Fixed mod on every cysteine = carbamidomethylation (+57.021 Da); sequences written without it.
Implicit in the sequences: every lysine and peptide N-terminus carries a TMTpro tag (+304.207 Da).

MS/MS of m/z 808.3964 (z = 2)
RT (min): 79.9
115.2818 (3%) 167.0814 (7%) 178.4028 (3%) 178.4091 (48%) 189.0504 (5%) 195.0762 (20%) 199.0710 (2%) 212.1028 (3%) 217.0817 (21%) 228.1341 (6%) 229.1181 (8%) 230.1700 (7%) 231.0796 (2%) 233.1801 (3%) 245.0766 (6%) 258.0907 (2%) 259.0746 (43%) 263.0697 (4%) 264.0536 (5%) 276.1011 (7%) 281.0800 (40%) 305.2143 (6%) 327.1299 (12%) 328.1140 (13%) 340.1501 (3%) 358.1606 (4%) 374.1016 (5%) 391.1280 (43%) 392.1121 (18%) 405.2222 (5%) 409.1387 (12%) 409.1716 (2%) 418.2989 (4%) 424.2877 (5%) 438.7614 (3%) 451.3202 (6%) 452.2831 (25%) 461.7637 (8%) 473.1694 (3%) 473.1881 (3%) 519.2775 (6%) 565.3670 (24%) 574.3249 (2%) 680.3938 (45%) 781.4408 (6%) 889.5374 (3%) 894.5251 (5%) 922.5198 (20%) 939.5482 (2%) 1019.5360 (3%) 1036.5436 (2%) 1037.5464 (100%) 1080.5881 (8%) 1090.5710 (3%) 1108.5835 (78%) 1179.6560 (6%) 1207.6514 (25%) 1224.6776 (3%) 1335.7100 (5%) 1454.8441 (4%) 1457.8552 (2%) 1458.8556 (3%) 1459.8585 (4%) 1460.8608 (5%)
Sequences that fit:
1. FLDELDAVQM[+15.9949]D 99%
Mods: oxidation on M10 | Elemental formula: C64[13C]7H111N13[15N]2O25S | Mass error: +0.7 ppm | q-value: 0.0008 | Source protein: DNA-directed RNA polymerases I and III subunit RPAC1 (POLR1C, O15160) | Location: 336-346 | Species: Homo sapiens | Neutral mass: 1614.778 Da
Annotation:
115.2818 (3%) [unknown] 167.0814 (7%) [unknown] 178.4028 (3%) [unknown] 178.4091 (48%) [unknown] 189.0504 (5%) [unknown] 195.0762 (20%) [unknown] 199.0710 (2%) [unknown] 212.1028 (3%) [unknown] 217.0817 (21%) [y2-CH4SO+] 228.1341 (6%) [internal VQ] 229.1181 (8%) [internal LD] 230.1700 (7%) [unknown] 231.0796 (2%) [unknown] 233.1801 (3%) [unknown] 245.0766 (6%) [internal DE] 258.0907 (2%) [unknown] 259.0746 (43%) [unknown] 263.0697 (4%) [y2-H2O+] 264.0536 (5%) [unknown] 276.1011 (7%) [internal QM[+15.9949]] 281.0800 (40%) [y2+] 305.2143 (6%) [tag ion] 327.1299 (12%) [unknown] 328.1140 (13%) [unknown] 340.1501 (3%) [internal LDE-H2O] 358.1606 (4%) [internal LDE] 374.1016 (5%) [unknown] 391.1280 (43%) [y3-H2O+] 392.1121 (18%) [y3-NH3+] 405.2222 (5%) [unknown] 409.1387 (12%) [y3+] 409.1716 (2%) [unknown] 418.2989 (4%) [unknown] 424.2877 (5%) [a1+] 438.7614 (3%) [unknown] 451.3202 (6%) [unknown] 452.2831 (25%) [b1+] 461.7637 (8%) [unknown] 473.1694 (3%) [unknown] 473.1881 (3%) [internal DELD] 519.2775 (6%) [unknown] 565.3670 (24%) [b2+] 574.3249 (2%) [unknown] 680.3938 (45%) [b3+] 781.4408 (6%) [unknown] 889.5374 (3%) [unknown] 894.5251 (5%) [a5+] 922.5198 (20%) [b5+] 939.5482 (2%) [unknown] 1019.5360 (3%) [b6-H2O+] 1036.5436 (2%) [unknown] 1037.5464 (100%) [b6+] 1080.5881 (8%) [a7+] 1090.5710 (3%) [b7-H2O+] 1108.5835 (78%) [b7+] 1179.6560 (6%) [a8+] 1207.6514 (25%) [b8+] 1224.6776 (3%) [unknown] 1335.7100 (5%) [b9+] 1454.8441 (4%) [unknown] 1457.8552 (2%) [unknown] 1458.8556 (3%) [unknown] 1459.8585 (4%) [unknown] 1460.8608 (5%) [unknown]

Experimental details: The sample comes from Homo sapiens. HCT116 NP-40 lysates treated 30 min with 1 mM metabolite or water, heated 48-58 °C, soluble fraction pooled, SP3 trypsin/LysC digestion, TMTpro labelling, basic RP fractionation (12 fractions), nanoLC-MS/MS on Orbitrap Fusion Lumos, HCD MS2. The proteins had been digested by trypsin. Instrument used: Orbitrap Fusion Lumos. Fragmentation used: HCD.